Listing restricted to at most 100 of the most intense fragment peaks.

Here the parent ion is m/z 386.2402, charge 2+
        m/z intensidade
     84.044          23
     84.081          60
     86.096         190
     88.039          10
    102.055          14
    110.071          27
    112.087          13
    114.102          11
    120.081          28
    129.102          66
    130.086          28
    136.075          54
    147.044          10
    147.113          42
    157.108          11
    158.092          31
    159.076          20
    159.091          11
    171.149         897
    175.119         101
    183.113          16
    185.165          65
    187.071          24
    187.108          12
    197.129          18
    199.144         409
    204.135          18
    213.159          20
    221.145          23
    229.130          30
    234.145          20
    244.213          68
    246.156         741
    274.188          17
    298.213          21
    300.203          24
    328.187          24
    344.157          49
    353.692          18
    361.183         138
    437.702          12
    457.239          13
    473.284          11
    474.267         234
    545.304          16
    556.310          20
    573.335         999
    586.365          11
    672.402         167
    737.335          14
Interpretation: VVVIDAR
Reliability: 99%
Modifications: none; Calculated mass: 770.4650 Da; Precursor error: +1.0 ppm; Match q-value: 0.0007; Organism: Entamoeba histolytica
Explained peaks:
86.10 → immonium L/I
88.04 → immonium D
112.09 → immonium R-NH3
157.11 → y1-H2O
158.09 → y1-NH3
159.08 → int. DA-CO
171.15 → a2
175.12 → y1
185.17 → int. VI-CO
187.07 → int. DA
199.14 → b2
213.16 → int. VI
229.13 → y2-NH3
246.16 → y2
298.21 → b3
328.19 → int. VID
344.16 → y3-NH3
361.18 → y3
457.24 → y4-NH3
474.27 → y4
556.31 → y5-NH3
573.34 → y5
672.40 → y6

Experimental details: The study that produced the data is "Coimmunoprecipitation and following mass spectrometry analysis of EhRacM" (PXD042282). Material from Entamoeba histolytica HM-1:IMSS was analysed. Sample details: strain: HM-1:IMSS; material: trophozoites; genotype: empty vector (pEhEx-HA mock); treatment: DSP crosslinking; medium: BIS medium; extract: anti-HA co-immunoprecipitation eluate. The digestion used trypsin. Instrument | Orbitrap Fusion Lumos.